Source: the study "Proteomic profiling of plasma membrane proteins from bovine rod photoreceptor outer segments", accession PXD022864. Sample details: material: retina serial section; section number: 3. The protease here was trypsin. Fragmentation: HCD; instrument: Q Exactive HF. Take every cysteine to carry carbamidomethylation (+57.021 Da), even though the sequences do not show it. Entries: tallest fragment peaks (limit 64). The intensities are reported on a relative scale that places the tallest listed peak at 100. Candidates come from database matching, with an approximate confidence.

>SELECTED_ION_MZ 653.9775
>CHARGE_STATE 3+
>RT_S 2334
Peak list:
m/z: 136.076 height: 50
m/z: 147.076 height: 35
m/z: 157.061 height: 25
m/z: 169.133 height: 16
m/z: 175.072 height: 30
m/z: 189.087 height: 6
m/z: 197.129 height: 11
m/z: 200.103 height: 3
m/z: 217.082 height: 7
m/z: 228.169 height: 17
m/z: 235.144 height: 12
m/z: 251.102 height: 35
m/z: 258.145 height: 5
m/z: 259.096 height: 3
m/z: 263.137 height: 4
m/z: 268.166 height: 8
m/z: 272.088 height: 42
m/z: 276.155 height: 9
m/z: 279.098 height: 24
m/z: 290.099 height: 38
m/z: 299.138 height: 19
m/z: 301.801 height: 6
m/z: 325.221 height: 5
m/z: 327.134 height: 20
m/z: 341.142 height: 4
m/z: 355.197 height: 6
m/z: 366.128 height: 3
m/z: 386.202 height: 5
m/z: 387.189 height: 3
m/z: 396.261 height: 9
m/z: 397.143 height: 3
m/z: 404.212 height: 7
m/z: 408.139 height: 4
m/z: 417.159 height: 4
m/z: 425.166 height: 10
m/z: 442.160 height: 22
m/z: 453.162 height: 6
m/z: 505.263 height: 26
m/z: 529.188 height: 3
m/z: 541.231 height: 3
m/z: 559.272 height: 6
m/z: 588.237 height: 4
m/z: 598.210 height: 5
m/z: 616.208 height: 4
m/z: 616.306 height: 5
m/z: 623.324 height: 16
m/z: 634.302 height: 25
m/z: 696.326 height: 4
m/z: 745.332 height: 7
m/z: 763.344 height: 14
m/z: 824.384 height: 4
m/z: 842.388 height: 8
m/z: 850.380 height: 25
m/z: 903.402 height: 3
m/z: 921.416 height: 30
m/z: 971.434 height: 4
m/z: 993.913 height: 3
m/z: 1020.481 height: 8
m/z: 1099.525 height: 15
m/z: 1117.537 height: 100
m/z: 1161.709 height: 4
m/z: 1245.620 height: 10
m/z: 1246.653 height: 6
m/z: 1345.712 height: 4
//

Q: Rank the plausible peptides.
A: SSDYYVKPVASEETQEK
ID confidence: 0.99
Next best: none found

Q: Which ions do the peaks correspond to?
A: y2 = 276.155, y3 = 404.212, y4 = 505.263, y5 = 634.302, y6 = 763.344, y7 = 850.380, y8 = 921.416, y9 = 1020.481, y10 = 1117.537, y10++ = 559.272, y11 = 1245.620, y11++ = 623.324, b2 = 175.072, b3 = 290.099, b4 = 453.162, y2-H2O = 258.145, y3-H2O = 386.202, y3-NH3 = 387.189, y6-H2O = 745.332, y8-H2O = 903.402, y10-H2O = 1099.525, b2-H2O = 157.061, b3-H2O = 272.088, b5-H2O = 598.210, a2 = 147.076, a4 = 425.166, internal PV-CO = 169.133, internal SE-CO = 189.087, internal PV = 197.129, internal SE = 217.082, internal VK = 228.169, internal YV-CO = 235.144, internal DY-CO = 251.102, internal YV = 263.137, internal PVA = 268.166, internal DY = 279.098, internal YY-CO = 299.138, internal VKP = 325.221, internal YY = 327.134, internal PVAS = 355.197, internal SDY = 366.128, internal KPVA = 396.261, internal ASEE = 417.159, internal DYY = 442.160, internal DYYV = 541.231, Imm-Y = 136.076